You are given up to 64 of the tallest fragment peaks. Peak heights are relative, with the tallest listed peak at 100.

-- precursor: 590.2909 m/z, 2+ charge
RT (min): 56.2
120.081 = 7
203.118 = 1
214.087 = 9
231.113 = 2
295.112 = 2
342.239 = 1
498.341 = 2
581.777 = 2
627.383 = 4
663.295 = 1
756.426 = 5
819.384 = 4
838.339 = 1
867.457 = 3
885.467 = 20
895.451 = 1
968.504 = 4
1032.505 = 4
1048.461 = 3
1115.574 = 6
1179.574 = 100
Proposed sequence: FM(ox)EEERPLL (99%)
Calculated monoisotopic mass: 1178.5642 Da; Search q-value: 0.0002; From protein: Pro-neuregulin-1, membrane-bound isoform (NRG1, Q02297); Species: Homo sapiens; Neutral mass: 1178.567 Da
Fragment ions: precursor = 1179.574, y7 = 885.467, F immonium = 120.081, y6 = 756.426, y5 = 627.383, y8-CH4SO = 968.504, y8 = 1032.505, y7-H2O = 867.457, b2 = 295.112, precursor-NH3^2+ = 581.777, b2-CH4SO = 231.113, y4 = 498.341, b6 = 838.339, y3 = 342.239

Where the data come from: The material is from Homo sapiens. Recorded for this sample: run type: fraction series; strain: SK-N-MC expressing HLA-A*02:01; material: cells; health: Ewing sarcoma; treatment: untreated; extract: HLA class I peptides (bb7.2 immunoprecipitation); fraction: 4. Digestion protocol: none (no protease). The mass spectrometer used for acquisition was Orbitrap Fusion.